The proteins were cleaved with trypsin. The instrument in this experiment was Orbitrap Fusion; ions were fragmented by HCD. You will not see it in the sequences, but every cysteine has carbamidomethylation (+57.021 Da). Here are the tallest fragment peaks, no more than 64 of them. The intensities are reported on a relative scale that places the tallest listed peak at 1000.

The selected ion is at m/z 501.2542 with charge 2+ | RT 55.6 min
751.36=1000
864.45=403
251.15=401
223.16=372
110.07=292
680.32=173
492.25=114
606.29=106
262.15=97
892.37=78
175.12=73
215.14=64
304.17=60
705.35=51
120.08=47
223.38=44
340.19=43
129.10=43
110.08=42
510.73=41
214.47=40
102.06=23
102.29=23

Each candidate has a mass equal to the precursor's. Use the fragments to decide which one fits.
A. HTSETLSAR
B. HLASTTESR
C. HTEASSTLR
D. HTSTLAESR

B, peptide HLASTTESR.

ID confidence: very high
Identified fragments: {"imm(E)": 102.06, "imm(H)": 110.07, "y1": 175.12, "a2": 223.16, "b2": 251.15, "y2": 262.15, "y6": 680.32, "y7": 751.36, "y8": 864.45}